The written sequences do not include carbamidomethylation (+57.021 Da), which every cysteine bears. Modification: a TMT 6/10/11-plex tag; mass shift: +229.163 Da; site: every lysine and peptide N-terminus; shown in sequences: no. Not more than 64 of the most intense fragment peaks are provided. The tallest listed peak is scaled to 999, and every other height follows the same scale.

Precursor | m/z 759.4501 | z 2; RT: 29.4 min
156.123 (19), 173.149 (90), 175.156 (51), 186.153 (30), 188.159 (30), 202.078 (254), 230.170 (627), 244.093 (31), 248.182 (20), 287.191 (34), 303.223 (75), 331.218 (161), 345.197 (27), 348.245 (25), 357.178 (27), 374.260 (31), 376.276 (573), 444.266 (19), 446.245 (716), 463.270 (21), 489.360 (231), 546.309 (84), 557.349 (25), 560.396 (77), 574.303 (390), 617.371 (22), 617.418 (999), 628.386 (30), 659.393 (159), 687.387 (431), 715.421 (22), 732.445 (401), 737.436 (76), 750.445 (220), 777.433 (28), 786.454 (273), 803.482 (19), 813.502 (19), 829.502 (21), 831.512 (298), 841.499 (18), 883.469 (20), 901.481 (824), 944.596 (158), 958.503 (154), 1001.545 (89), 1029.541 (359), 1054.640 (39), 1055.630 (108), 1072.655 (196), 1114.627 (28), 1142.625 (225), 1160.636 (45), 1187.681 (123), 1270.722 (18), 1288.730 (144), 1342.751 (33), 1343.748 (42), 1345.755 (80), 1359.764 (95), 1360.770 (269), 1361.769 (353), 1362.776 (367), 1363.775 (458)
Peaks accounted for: 617.418 is y4 | 901.481 is b6 | 446.245 is b2 | 230.170 is intact tag | 376.276 is y1 | 687.387 is b4 | 732.445 is y5 | 574.303 is b3 | 1029.541 is b8 | 831.512 is y6 | 786.454 is b5 | 489.360 is y2 | 1142.625 is b9 | 750.445 is precursor-H2O²⁺ | 1072.655 is y8 | 331.218 is b1 | 659.393 is a4 | 944.596 is y7 | 958.503 is b7 | 1187.681 is y9 | 1055.630 is y8-NH3 | 1001.545 is a8 | 546.309 is a3 | 560.396 is y3 | 303.223 is a1 | 1054.640 is y8-H2O | 244.093 is internal-DQ | 1114.627 is a9 | 357.178 is internal-DQL | 715.421 is y5-NH3 | 883.469 is b6-H2O | 813.502 is y6-H2O
Suggested sequence: TDQLVDGAIK
Conf.: secure, 99%
Calculated mass: 1516.8867 Da | Bond coverage: 9 of 9 | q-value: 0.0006 | Protein: Universal stress protein (EU348_05550, A0A411DJZ1) | Residues: 14-23 | Observed mass: 1516.886 Da

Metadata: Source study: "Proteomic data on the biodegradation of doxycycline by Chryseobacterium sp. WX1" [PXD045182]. Source organism: Chryseobacterium sp. P567. The sample: strain: WX1; material: cells; time: 24 h; medium: doxycycline degradation medium. Peptides were produced with trypsin as the protease. Fragmentation by HCD; spectra measured on Orbitrap Exploris 480.